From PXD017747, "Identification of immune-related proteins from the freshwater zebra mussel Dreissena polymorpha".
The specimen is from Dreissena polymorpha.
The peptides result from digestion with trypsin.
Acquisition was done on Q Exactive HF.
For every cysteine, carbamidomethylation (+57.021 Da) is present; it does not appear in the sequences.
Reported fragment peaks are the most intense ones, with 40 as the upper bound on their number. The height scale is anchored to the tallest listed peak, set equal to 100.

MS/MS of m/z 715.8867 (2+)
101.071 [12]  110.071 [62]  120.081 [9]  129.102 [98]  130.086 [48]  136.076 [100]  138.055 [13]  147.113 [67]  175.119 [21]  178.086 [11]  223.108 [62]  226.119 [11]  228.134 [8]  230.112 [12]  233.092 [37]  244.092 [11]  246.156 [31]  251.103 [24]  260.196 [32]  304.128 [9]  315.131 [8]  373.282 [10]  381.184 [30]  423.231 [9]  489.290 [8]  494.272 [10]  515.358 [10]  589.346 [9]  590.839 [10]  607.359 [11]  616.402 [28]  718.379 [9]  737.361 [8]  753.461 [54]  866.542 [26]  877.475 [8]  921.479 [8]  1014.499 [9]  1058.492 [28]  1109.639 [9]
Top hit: YSANEIHTAALLK
Match confidence: almost certain
Modified residues: none | Calculated mass: 1429.7565 Da | Precursor error: +1.6 ppm | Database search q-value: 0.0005 | Species: Dreissena polymorpha | Measured neutral mass: 1429.759 Da
Ion assignments:
136.076 Y immonium
129.102 y1-H2O
147.113 y1
223.108 a2
110.071 H immonium
753.461 y7
130.086 y1-NH3
233.092 b2-H2O
260.196 y2
1058.492 b10
616.402 y6
866.542 y8
251.103 b2
244.092 internal-NE
373.282 y3
590.839 y11(2+)
515.358 y5
1109.639 y10
304.128 b3-H2O
315.131 internal-ANE
489.290 y9-H2O(2+)